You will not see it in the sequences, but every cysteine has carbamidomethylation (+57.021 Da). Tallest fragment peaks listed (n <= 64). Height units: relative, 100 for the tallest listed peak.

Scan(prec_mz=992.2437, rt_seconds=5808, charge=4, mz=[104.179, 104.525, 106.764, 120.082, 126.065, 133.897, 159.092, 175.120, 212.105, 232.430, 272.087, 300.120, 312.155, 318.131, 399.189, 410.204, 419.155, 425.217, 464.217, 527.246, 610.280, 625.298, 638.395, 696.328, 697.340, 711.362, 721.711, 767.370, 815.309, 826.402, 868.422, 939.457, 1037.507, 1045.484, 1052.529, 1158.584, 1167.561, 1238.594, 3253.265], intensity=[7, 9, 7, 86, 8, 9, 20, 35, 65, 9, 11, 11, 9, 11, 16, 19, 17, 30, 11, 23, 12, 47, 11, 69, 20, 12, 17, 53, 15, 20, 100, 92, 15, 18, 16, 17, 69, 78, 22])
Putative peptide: STEWGTNGVLIFSDSAVIPNPTAEQLADIATAAAESYR
Est. probability: 90%
Modifications: none | Molecular formula: C174H269N45O61 | Theoretical neutral mass: 3964.9331 Da | Precursor mass error: +3.2 ppm | Matched intensity: 78% | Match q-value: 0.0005 | Protein: Phosphate acetyltransferase (HMPREF9195_00377, A0AA87NUD3) | Position in protein: 160-197 | Residues whose order the peaks leave open: S1-E3, W4-L10, F12-L26, A34-E35, S36-Y37
Annotation:
868.42	y8
939.46	y9
120.08	imm F
1238.59	y12
696.33	y6
1167.56	y11
212.11	int PN
767.37	y7
625.30	y5
175.12	y1
425.22	y3
527.25	int PTAEQ
159.09	imm W
410.20	int PNPT
1045.48	b10
1158.58	b11
1052.53	y10
399.19	int PTAE
300.12	b3-H2O
318.13	b3

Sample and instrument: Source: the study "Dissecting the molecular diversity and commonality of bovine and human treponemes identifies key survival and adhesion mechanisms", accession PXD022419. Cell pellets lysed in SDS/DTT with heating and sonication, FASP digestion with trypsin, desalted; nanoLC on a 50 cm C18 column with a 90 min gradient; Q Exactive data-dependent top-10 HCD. Recorded for this sample: organism: Treponema sp. T19; material: cell pellet. Digested with trypsin. Analysis was carried out on Q Exactive.